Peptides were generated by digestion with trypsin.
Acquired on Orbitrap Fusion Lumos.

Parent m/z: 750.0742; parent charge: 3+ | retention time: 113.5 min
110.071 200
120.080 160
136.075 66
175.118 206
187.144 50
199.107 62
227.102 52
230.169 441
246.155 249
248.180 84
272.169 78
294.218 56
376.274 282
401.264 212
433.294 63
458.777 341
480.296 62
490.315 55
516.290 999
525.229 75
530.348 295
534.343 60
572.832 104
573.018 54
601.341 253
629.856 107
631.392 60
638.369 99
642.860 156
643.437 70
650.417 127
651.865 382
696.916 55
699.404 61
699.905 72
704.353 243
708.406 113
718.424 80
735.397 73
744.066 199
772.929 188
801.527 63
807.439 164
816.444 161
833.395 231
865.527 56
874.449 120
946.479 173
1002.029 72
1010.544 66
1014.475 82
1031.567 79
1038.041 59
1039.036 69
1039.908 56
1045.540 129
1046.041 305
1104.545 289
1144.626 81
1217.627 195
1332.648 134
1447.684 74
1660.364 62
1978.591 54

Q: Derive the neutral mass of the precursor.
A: The neutral mass is 2247.201 Da, from (m/z − 1.00728) × 3.

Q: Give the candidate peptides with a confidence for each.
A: [TMT6plex]-K[TMT6plex]VDDDLGTIESLEEAR (confidence 0.99)

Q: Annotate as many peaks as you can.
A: 175.118 y1; 230.169 tag ion; 246.155 y2; 294.218 b1 2+; 401.264 b3 2+; 458.777 b4 2+; 516.290 b5 2+; 572.832 b6 2+; 601.341 b7 2+; 642.860 b8-H2O 2+; 651.865 b8 2+; 699.404 b9-H2O 2+; 699.905 b9-H2O 2+ isotope; 704.353 y6; 708.406 b9 2+; 744.066 precursor-H2O 3+; 772.929 b10 2+; 801.527 b3; 807.439 b11-H2O 2+; 816.444 b11 2+; 833.395 y7; 946.479 y8; 1002.029 b14 2+; 1031.567 b5; 1104.545 y10; 1217.627 y11; 1332.648 y12; 1447.684 y13

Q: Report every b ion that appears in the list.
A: b1, b3, b4, b5, b6, b7, b8, b9, b10, b11 and b14.

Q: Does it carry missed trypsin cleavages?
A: Missed cleavages: 1; C-terminal to K1.

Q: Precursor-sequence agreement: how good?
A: m/z calculated: 750.0739. Resulting error: +0.3 ppm.